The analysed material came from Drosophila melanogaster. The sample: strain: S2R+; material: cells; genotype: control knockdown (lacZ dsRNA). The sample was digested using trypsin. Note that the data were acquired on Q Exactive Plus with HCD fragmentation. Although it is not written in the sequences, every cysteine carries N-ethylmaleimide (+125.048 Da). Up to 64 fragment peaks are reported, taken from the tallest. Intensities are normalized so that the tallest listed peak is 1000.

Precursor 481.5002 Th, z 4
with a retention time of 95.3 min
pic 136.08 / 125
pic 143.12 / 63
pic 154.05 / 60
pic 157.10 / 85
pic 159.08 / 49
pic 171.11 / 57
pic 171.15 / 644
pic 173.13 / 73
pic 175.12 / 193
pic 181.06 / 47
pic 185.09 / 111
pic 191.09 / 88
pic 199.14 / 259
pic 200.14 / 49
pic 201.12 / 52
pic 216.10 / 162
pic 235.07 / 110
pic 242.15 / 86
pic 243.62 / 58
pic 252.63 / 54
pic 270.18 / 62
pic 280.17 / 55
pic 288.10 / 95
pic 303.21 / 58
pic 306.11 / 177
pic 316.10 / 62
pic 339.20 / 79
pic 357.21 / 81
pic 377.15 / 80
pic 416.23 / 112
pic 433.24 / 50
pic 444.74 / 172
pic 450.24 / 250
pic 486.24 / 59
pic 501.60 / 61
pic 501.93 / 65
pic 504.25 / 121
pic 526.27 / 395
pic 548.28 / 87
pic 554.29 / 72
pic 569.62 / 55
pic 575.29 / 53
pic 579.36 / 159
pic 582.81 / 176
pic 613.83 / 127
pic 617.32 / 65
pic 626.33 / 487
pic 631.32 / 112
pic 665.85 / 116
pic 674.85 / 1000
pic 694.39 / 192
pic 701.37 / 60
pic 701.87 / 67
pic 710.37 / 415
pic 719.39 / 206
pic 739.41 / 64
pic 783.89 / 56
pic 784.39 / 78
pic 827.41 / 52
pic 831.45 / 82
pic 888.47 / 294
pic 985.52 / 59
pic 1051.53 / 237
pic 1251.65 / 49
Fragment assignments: y11++ (674.85) | a2 (171.15) | y10++ (626.33) | y12++ (710.37) | y8++ (526.27) | y7 (888.47) | b2 (199.14) | y11+++ (450.24) | y8 (1051.53) | y1 (175.12) | y5 (694.39) | int. ASM[+15.9949] (306.11) | y9++ (582.81) | y7++ (444.74) | y4 (579.36) | Imm-Y (136.08) | b5 (504.25) | y11-H2O++ (665.85) | y6++ (416.23) | int. PS (185.09) | int. SM[+15.9949] (235.07) | int. ASM[+15.9949]-H2O (288.10) | int. PS-CO (157.10) | y6 (831.45) | b4 (357.21) | int. ASM[+15.9949]A (377.15) | b4-H2O (339.20) | y13++ M+1 (784.39) | int. SI-CO (173.13) | y12-H2O++ M+1 (701.87) | y10-H2O++ (617.32) | int. VA-CO (143.12) | b3 (270.18) | y12-H2O++ (701.37) | b5-H2O (486.24) | y2 (303.21) | int. VA (171.11) | y13++ (783.89) | b6 (575.29) | y14++ (827.41) | int. SI (201.12) | y3-NH3++ (200.14) | y10 (1251.65) | int. AS (159.08)
Best match: VVASM[+15.9949]APSIYGHDYIKR
How sure: confident, 99%
Mods: oxidation on M5 | Theoretical neutral mass: 1921.9720 Da | Matched intensity: 82% | Organism: Drosophila melanogaster | Observed mass: 1921.972 Da